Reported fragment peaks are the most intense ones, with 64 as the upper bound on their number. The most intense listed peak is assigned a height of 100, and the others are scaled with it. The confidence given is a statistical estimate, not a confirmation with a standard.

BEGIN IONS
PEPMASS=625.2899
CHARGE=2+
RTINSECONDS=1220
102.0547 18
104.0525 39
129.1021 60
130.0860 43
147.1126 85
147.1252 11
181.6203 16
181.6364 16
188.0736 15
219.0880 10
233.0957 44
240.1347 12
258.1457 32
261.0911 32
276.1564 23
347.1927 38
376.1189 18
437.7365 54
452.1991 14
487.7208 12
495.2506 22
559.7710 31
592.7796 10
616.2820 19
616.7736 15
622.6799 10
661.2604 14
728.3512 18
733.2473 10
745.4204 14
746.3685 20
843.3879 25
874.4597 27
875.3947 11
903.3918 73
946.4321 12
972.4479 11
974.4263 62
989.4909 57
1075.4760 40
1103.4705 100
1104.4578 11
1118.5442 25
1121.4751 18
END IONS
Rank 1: MEDERIEAEK, 99%
Modifications: none
Chemical formula: C50H84N14O21S
Monoisotopic mass: 1248.5656 Da
Precursor mass error: -0.3 ppm
Matched intensity: 83%
Bonds covered: 8 of 9
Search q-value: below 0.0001
Precursor neutral mass: 1248.565 Da
Order not shown by the fragments: I6-E7
Assignments: 147.1126: y1 | 276.1564: y2 | 347.1927: y3 | 745.4204: y6 | 874.4597: y7 | 437.7365: y7²⁺ | 989.4909: y8 | 495.2506: y8²⁺ | 1118.5442: y9 | 559.7710: y9²⁺ | 261.0911: b2 | 376.1189: b3 | 661.2604: b5 | 903.3918: b7 | 452.1991: b7²⁺ | 974.4263: b8 | 487.7208: b8²⁺ | 1103.4705: b9 | 129.1021: y1-H2O | 130.0860: y1-NH3 | 258.1457: y2-H2O | 233.0957: a2 | 875.3947: a7 | 946.4321: a8 | 1075.4760: a9 | 616.2820: parent-H2O²⁺ | 616.7736: parent-NH3²⁺ | 102.0547: E immonium | 104.0525: M immonium

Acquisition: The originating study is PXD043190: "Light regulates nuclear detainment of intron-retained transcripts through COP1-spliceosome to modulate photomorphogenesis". The biological source of the sample is Arabidopsis thaliana. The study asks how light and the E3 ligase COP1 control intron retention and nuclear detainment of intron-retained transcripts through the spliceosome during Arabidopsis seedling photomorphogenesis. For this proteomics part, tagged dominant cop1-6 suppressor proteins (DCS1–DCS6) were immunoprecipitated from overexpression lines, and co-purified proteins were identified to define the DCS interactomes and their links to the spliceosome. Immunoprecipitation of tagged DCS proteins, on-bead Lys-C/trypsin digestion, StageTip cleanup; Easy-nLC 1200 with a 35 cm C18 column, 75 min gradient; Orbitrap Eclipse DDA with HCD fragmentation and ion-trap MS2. Sample conditions: genotype: DCS1 overexpression (YFP tag); treatment: immunoprecipitation bait DCS1 (YFP tag). The proteins had been digested by trypsin. Fragmentation type: HCD.